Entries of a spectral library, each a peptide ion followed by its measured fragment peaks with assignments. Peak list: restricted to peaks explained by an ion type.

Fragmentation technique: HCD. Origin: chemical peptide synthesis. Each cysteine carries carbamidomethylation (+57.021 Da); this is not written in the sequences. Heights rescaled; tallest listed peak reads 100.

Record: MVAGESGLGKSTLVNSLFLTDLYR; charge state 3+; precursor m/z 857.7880
    120.081 <8.59> = Imm-F
    136.076 <11.59> = Imm-Y
    175.119 <12.09> = y1+
    186.124 <5.22> = internal GK
    202.082 <5.16> = internal NS
    203.121 <90.58> = a2+
    231.116 <43.38> = b2+
    258.109 <7.06> = internal AGE
    302.152 <14.22> = b3+
    315.169 <6.45> = internal NSL
    338.182 <7.53> = y2+
    451.266 <23.79> = y3+
    455.238 <4.05> = y7-H2O++
    488.214 <7.62> = b5+
    566.293 <19.64> = y4+
    616.318 <5.55> = b13++
    667.341 <51.07> = y5+
    717.360 <4.15> = a8+
    745.351 <8.18> = b8+
    757.380 <12.41> = b16-H2O++
    766.393 <11.00> = b16++
    780.425 <58.54> = y6+
    914.006 <5.00> = y16++
    914.505 <7.01> = y16++ isotope
    927.493 <100.00> = y7+
    999.053 <6.27> = y18++
    1040.579 <23.58> = y8+
    1042.577 <12.56> = y19++
    1118.550 <6.63> = b12+
    1127.606 <28.59> = y9+
    1135.607 <10.49> = y21++
    1162.129 <4.66> = y22-H2O++
    1162.619 <8.99> = y22-NH3++
    1171.132 <26.27> = y22++
    1224.628 <4.27> = y10-NH3+
    1231.633 <12.01> = b13+
    1241.654 <33.37> = y10+
    1330.710 <6.52> = b14+
    1340.716 <11.34> = y11+
    1641.890 <6.16> = y14+
Assignment confidence: 99%